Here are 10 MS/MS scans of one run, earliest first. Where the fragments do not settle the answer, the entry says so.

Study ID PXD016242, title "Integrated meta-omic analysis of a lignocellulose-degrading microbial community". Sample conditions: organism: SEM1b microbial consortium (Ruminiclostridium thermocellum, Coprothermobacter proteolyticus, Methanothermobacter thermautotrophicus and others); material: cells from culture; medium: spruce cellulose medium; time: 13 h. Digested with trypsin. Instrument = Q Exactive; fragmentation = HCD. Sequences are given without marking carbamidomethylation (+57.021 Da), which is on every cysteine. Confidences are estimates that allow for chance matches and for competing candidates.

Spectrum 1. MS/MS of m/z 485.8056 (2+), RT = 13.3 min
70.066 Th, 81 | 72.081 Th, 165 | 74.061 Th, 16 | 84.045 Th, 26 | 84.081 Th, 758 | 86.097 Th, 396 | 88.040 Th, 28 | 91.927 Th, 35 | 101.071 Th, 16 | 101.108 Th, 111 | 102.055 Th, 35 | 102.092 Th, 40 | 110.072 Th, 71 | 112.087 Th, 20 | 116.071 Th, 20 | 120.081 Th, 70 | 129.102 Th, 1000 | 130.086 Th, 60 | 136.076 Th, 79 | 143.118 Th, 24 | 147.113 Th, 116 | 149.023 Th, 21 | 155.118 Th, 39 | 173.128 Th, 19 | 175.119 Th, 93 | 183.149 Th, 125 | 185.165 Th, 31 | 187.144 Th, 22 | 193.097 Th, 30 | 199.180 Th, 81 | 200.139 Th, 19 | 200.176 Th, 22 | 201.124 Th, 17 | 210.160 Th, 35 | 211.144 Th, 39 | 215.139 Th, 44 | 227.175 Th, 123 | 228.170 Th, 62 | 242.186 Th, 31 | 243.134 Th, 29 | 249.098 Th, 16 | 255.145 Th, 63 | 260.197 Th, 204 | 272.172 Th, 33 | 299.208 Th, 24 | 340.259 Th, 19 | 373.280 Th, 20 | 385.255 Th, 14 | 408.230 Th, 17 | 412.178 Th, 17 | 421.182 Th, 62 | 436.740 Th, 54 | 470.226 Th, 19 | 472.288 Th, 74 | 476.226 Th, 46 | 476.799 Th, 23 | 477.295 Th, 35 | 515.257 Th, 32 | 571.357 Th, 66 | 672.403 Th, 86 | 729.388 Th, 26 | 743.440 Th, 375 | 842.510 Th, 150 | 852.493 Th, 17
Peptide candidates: unassigned

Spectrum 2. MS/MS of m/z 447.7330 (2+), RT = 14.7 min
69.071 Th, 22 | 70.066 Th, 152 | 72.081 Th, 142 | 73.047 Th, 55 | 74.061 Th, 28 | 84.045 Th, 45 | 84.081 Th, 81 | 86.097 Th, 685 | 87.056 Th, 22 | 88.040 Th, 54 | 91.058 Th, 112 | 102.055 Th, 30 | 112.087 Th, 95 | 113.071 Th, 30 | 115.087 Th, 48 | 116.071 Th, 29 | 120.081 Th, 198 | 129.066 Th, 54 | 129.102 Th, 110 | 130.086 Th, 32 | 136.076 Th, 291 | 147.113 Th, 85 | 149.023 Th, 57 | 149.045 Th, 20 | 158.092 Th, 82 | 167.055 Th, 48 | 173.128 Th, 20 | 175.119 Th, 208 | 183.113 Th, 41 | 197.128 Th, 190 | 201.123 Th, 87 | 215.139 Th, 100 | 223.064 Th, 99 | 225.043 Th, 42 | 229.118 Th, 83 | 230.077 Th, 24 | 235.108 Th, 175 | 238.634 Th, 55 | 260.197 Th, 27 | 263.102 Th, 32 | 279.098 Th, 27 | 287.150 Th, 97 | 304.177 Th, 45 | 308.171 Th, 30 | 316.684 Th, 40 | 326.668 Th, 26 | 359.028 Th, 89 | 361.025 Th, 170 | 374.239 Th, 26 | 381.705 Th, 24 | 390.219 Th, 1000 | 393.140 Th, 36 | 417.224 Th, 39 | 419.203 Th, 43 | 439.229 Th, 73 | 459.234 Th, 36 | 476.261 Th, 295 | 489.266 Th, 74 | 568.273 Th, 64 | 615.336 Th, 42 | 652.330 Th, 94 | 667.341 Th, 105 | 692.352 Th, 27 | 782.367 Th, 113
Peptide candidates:
1. DFRPGFR (confidence 45%)
2. other (confidence 55%)
Assigned peaks: 70.07: imm. P | 88.04: a1 | 112.09: imm. R-NH3 | 120.08: imm. F | 158.09: y1-NH3 | 175.12: y1 | 235.11: a2 | 238.63: y4(2+) | 263.10: b2 | 304.18: y2-H2O | 308.17: y5-NH3(2+) | 316.68: y5(2+) | 381.71: y6-NH3(2+) | 390.22: y6(2+) | 419.20: b3 | 459.23: y4-NH3 | 476.26: y4 | 615.34: y5-NH3

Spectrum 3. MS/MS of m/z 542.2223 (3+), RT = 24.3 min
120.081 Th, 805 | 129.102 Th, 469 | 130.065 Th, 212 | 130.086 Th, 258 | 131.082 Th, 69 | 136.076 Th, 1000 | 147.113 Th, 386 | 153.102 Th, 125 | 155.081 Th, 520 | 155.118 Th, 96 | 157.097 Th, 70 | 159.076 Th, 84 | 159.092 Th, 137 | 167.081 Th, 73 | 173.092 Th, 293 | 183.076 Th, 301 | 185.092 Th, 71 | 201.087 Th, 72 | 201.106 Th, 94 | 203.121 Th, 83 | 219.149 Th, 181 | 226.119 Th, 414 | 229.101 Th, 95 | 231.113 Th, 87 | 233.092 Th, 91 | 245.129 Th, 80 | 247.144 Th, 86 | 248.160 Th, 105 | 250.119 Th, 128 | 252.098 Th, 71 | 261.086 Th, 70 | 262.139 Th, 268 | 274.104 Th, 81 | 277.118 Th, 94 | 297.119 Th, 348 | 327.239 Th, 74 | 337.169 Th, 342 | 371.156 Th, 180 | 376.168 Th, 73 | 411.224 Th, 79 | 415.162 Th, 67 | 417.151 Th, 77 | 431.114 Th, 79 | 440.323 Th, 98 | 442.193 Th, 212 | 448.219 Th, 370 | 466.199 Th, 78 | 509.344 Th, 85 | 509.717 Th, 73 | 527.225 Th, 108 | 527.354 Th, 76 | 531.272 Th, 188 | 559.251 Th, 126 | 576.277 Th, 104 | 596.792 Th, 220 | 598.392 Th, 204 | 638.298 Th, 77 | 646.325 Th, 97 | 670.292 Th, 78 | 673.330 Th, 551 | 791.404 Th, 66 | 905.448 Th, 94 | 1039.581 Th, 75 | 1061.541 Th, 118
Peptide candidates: unassigned

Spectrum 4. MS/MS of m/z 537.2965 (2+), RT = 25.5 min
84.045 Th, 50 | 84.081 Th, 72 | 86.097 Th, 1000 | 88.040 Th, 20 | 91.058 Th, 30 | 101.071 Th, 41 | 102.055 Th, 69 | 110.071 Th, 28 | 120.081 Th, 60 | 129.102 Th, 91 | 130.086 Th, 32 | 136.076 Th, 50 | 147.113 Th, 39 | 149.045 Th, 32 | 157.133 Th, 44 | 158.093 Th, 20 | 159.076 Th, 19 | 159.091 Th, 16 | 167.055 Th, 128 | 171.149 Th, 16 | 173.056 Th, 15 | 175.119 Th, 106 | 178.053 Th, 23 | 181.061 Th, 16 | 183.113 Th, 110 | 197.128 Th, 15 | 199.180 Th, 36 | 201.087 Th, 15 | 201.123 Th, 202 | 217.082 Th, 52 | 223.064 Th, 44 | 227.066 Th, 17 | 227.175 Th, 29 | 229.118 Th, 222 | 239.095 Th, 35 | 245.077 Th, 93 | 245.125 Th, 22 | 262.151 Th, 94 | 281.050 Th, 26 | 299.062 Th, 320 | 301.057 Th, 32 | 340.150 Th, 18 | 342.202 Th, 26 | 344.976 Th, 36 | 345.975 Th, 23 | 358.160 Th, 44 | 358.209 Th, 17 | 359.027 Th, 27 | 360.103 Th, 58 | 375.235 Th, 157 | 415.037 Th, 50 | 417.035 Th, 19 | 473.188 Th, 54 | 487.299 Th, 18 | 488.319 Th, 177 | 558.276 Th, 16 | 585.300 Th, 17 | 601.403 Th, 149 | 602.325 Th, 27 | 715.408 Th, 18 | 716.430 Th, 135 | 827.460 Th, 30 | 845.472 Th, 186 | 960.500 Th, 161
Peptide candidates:
1. IDELIDISR (confidence 90%)
Assigned peaks: 84.05: imm. E-H2O | 86.10: imm. L/I | 88.04: imm. D | 102.06: imm. E | 158.09: y1-NH3 | 175.12: y1 | 199.18: LI-CO internal | 201.12: a2 | 217.08: DE-CO internal | 227.07: DE-H2O internal | 227.18: LI internal | 229.12: b2 | 245.08: DE internal | 245.13: y2-NH3 | 262.15: y2 | 340.15: b3-H2O | 342.20: LID internal | 358.16: b3 | 358.21: y3-NH3 | 375.24: y3 | 716.43: y6 | 827.46: y7-H2O | 845.47: y7 | 960.50: y8

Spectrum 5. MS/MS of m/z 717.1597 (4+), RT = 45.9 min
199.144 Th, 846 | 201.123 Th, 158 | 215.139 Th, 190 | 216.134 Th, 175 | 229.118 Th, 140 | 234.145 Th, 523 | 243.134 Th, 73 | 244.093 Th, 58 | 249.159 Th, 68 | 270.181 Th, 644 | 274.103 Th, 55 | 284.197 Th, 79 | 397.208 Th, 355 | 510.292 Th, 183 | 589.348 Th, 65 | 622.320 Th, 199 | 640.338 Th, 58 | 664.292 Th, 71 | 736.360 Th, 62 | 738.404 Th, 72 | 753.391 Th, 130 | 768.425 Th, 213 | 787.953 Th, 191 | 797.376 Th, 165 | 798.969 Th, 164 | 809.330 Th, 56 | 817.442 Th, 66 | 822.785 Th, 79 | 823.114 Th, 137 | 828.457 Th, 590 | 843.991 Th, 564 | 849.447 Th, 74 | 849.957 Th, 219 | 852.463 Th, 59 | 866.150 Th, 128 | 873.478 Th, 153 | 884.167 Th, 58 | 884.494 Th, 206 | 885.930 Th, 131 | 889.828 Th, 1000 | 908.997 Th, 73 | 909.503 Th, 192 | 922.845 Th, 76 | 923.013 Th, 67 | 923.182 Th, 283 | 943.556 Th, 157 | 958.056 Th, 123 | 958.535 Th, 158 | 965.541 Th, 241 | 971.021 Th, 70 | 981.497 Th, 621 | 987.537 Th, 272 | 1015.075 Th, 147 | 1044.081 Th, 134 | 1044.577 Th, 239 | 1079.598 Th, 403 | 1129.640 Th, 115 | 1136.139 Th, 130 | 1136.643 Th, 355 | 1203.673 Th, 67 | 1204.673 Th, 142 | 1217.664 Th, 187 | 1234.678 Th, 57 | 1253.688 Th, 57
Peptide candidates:
1. VVALPAREDIDLPIRENLIVELYSK (confidence 90%)
Assigned peaks: 199.14: b2 | 201.12: DI-CO internal | 215.14: EL-CO internal | 216.13: y2-H2O | 229.12: DI internal | 234.15: y2 | 243.13: EL internal | 244.09: EN internal | 270.18: b3 | 284.20: VAL internal | 397.21: y3 | 510.29: y4 | 738.40: y6 | 828.46: y21(3+) | 843.99: y14(2+) | 866.15: y22(3+) | 889.83: y23(3+) | 922.85: y24(3+) | 958.06: y16(2+)

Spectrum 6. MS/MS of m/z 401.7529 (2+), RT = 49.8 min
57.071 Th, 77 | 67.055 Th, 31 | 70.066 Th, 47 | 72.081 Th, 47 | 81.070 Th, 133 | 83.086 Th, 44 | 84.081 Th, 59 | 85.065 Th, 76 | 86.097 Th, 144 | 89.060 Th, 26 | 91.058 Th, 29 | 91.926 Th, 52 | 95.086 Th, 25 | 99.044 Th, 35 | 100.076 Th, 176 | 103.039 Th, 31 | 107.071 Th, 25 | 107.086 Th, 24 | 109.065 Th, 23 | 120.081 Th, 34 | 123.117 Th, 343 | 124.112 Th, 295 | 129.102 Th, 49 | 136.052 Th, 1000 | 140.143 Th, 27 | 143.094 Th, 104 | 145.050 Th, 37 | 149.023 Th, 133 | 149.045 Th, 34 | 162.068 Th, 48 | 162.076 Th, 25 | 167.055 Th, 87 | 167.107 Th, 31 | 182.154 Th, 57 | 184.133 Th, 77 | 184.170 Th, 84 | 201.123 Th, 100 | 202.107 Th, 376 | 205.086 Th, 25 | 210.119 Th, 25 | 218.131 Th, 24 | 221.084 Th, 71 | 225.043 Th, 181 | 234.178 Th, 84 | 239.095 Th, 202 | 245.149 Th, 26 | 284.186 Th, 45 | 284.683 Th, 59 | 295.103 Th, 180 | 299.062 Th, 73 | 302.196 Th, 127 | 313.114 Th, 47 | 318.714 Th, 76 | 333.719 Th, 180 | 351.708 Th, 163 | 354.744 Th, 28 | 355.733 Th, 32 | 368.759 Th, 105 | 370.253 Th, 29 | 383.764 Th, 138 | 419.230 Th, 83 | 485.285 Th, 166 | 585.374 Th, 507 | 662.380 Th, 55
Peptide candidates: no reliable match

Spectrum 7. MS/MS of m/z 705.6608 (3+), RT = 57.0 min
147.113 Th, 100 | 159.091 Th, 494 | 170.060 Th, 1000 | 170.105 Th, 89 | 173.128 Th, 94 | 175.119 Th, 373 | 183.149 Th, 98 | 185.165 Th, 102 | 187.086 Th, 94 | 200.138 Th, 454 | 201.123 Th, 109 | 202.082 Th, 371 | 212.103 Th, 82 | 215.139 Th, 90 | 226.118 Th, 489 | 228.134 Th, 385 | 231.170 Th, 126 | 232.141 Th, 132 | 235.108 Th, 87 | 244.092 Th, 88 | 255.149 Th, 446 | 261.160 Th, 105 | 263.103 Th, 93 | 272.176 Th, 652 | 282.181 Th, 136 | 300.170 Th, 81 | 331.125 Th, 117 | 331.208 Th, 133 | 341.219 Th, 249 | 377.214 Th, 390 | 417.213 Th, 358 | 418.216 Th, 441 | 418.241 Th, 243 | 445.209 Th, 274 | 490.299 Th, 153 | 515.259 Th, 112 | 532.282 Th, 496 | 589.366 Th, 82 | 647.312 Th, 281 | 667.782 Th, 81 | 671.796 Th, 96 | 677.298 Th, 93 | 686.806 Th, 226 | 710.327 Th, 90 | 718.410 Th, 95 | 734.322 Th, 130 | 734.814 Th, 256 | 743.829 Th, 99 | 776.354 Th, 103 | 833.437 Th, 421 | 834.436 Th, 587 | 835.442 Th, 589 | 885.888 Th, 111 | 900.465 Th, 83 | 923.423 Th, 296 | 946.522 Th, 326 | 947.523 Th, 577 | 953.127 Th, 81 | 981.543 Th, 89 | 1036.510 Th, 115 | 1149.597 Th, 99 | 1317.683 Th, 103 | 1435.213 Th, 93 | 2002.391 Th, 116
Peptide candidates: unknown

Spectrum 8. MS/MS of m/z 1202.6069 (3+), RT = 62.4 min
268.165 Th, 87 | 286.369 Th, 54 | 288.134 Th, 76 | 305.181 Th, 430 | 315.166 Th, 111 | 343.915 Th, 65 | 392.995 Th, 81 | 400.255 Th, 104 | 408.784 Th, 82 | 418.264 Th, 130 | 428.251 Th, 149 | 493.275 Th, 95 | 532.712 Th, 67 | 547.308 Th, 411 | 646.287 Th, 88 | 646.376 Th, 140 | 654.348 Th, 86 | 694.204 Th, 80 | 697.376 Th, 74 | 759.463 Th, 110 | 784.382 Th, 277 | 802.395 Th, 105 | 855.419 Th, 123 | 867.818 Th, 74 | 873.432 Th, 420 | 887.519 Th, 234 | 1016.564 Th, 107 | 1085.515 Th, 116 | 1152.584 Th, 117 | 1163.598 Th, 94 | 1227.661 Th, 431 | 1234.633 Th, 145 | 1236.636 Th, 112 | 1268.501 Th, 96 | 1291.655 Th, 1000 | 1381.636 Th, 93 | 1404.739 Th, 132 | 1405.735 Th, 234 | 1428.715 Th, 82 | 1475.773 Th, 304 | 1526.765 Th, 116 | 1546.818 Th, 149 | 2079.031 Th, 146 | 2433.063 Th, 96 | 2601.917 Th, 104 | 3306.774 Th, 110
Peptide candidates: no reliable match

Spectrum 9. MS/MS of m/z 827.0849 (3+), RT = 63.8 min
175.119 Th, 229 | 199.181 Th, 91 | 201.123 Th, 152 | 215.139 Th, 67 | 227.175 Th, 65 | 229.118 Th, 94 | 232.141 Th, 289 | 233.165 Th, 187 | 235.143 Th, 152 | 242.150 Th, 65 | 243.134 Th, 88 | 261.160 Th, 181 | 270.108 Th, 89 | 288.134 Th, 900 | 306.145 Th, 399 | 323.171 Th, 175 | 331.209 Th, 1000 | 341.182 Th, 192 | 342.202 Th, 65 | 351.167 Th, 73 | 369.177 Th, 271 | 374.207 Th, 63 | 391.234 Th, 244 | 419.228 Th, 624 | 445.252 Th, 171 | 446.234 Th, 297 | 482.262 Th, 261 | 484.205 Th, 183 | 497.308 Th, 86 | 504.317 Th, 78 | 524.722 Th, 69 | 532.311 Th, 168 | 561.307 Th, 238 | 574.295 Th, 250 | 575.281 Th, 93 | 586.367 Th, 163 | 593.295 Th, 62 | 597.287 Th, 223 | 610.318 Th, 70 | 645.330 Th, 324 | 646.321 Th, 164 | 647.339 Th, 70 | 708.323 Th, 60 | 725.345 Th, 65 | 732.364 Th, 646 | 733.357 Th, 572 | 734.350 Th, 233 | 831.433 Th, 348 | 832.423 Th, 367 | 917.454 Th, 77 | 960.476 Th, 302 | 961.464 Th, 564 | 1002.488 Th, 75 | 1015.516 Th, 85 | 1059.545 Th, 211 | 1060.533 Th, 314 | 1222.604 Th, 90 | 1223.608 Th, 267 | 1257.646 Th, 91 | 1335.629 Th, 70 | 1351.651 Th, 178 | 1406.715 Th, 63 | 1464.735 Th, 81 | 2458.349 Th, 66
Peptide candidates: no peptide assigned

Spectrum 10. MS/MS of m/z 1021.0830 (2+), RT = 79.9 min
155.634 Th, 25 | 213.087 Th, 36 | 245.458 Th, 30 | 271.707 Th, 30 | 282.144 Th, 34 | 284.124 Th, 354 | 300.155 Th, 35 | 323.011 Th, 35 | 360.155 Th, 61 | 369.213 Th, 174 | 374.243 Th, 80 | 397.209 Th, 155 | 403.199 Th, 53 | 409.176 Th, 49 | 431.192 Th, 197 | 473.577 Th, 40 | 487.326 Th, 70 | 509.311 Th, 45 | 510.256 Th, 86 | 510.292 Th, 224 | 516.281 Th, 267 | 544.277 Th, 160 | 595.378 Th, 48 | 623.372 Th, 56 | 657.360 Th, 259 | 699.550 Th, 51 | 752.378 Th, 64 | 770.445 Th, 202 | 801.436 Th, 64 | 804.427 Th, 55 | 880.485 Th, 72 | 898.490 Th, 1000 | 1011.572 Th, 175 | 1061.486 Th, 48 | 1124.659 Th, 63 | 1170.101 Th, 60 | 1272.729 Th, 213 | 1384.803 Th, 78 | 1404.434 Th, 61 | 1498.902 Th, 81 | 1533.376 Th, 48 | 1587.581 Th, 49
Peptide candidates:
1. FPDAILIFLLPPSLDELK (confidence 99%)
Assigned peaks: 213.09: PD internal | 282.14: PPS internal | 284.12: PDA internal | 300.16: DAI internal | 360.16: b3 | 374.24: LIF internal | 397.21: PDAI internal | 403.20: a4 | 431.19: b4 | 487.33: ILIF internal | 510.26: PPSLD internal | 510.29: PDAIL internal | 516.28: a5 | 544.28: b5 | 623.37: PDAILI internal | 657.36: b6 | 770.45: b7 | 801.44: y7 | 880.49: y8-H2O | 898.49: y8 | 1011.57: y9 | 1124.66: y10 | 1384.80: y12